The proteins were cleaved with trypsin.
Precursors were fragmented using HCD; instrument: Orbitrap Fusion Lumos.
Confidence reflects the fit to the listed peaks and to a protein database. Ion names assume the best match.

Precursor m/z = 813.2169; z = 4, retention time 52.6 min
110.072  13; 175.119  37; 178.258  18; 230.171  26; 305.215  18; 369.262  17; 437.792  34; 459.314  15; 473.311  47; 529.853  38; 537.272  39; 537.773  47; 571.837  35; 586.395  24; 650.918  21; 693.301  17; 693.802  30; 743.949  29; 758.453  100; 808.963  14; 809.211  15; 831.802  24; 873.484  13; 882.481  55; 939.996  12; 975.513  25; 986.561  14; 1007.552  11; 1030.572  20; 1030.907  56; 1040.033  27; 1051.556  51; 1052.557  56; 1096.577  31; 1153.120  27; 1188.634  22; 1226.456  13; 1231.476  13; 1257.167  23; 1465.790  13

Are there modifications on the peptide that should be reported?
Yes. Reportable: a TMTpro tag on the N-terminus and a TMTpro tag on K1.

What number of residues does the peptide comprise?
It has 24 residues.

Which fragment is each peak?
y7 = 758.453 | y16^2+ = 882.481 | b3^2+ = 473.311 | b4^2+ = 529.853 | y1 = 175.119 | y10^2+ = 571.837 | b2^2+ = 437.792 | y20^2+ = 1096.577 | b8^2+ = 743.949 | y19^2+ = 1040.033 | y21^2+ = 1153.120 | y18^2+ = 975.513 | b5^2+ = 586.395 | y23^2+ = 1257.167 | y22^2+ = 1188.634 | b6^2+ = 650.918 | whole tag = 305.215 | b1^2+ = 369.262 | parent-NH3^4+ iso1 = 809.211 | parent-NH3^4+ = 808.963 | y9 = 986.561 | imm. H = 110.072 | y8 = 873.484 | y17^2+ = 939.996

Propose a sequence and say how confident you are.
(+304.21)-K(+304.21)HALLEADVAAHQDRIDGITIQAR, probability 99%

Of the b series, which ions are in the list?
b1, b2, b3, b4, b5, b6 and b8.